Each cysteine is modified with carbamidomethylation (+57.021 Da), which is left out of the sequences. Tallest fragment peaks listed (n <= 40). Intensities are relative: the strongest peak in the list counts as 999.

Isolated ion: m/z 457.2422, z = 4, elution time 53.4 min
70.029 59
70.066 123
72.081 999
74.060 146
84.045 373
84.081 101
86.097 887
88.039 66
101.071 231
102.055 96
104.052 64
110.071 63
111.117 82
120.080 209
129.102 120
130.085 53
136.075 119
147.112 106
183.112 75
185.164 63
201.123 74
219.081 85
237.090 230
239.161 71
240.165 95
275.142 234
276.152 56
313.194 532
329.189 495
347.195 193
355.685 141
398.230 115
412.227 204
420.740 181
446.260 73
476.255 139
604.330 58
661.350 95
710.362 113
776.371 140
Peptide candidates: {"KAHLMEIQVN(deam)GGTVAEK": 0.99}
Modifications: deamidation on N10; Formula: C78H132N22O26S; Calculated monoisotopic mass: 1824.9404 Da; Mass error: -0.4 ppm; From protein: Large ribosomal subunit protein uL3 (RPL3, P39023); Protein's organism: Homo sapiens; Precursor neutral mass: 1824.940 Da; Residues the ladder does not order: K1-E6, G12-T13
Identified fragments: 72.081 [imm V] | 86.097 [imm L/I] | 84.045 [imm E-H2O] | 101.071 [imm Q] | 412.227 [b7(2+)] | 347.195 [y3] | 74.060 [y1(2+)] | 355.685 [b6(2+)] | 776.371 [y8] | 476.255 [b8(2+)] | 129.102 [y1-H2O] | 710.362 [b6] | 147.112 [y1] | 84.081 [imm K-NH3] | 102.055 [imm E] | 661.350 [y7] | 183.112 [b2-NH3] | 201.123 [int. TV] | 446.260 [y4] | 104.052 [imm M] | 110.071 [imm H] | 604.330 [y6] | 276.152 [y2] | 130.085 [y1-NH3]

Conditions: The sample material stems from Homo sapiens. The sample: strain: U2OS; material: cells; method: SILAC labelling, Q Exactive. The peptides come from proteins digested with trypsin. Fragmentation | HCD.